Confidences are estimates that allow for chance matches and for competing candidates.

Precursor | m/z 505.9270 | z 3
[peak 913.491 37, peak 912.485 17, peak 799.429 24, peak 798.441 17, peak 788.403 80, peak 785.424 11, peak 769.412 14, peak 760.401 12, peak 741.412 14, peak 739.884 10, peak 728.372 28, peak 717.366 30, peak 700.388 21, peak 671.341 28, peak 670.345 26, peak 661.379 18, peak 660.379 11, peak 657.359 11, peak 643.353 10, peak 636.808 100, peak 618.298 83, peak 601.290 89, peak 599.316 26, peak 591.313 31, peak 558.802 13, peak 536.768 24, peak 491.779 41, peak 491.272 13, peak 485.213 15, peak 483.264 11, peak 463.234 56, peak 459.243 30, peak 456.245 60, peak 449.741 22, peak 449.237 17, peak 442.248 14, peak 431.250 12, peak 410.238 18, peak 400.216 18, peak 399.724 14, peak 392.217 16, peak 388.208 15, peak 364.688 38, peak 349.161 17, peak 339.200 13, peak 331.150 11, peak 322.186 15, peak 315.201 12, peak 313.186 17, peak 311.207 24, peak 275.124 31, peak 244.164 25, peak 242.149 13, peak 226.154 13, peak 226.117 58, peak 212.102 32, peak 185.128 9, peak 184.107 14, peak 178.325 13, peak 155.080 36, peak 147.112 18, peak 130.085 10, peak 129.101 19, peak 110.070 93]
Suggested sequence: RFQADVAHFEAPK
ID confidence: 99%
Could also be: none close
PTMs: none | Formula: C69H102N20O19 | Theoretical neutral mass: 1514.7630 Da | Mass error: -2.5 ppm | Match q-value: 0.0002
What each peak is:
[peak 913.491 37 none, peak 912.485 17 none, peak 799.429 24 none, peak 798.441 17 none, peak 788.403 80 b7, peak 785.424 11 none, peak 769.412 14 none, peak 760.401 12 none, peak 741.412 14 none, peak 739.884 10 none, peak 728.372 28 y6, peak 717.366 30 b6, peak 700.388 21 none, peak 671.341 28 none, peak 670.345 26 none, peak 661.379 18 none, peak 660.379 11 none, peak 657.359 11 none, peak 643.353 10 none, peak 636.808 100 b11^2+, peak 618.298 83 b5, peak 601.290 89 b10^2+, peak 599.316 26 none, peak 591.313 31 y5, peak 558.802 13 none, peak 536.768 24 b9^2+, peak 491.779 41 none, peak 491.272 13 none, peak 485.213 15 AHFE internal, peak 483.264 11 none, peak 463.234 56 b8^2+, peak 459.243 30 none, peak 456.245 60 none, peak 449.741 22 y8^2+, peak 449.237 17 none, peak 442.248 14 none, peak 431.250 12 none, peak 410.238 18 none, peak 400.216 18 none, peak 399.724 14 none, peak 392.217 16 none, peak 388.208 15 none, peak 364.688 38 y6^2+, peak 349.161 17 none, peak 339.200 13 none, peak 331.150 11 none, peak 322.186 15 none, peak 315.201 12 y3, peak 313.186 17 none, peak 311.207 24 none, peak 275.124 31 none, peak 244.164 25 y2, peak 242.149 13 none, peak 226.154 13 y2-H2O, peak 226.117 58 none, peak 212.102 32 none, peak 185.128 9 none, peak 184.107 14 none, peak 178.325 13 none, peak 155.080 36 none, peak 147.112 18 y1, peak 130.085 10 y1-NH3, peak 129.101 19 y1-H2O, peak 110.070 93 immonium H]

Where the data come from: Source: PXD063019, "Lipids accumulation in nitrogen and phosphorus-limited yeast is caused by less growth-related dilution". Species in the dataset: Yarrowia lipolytica and Rhodotorula toruloides. For digestion, trypsin was used. How were the ions fragmented? By HCD.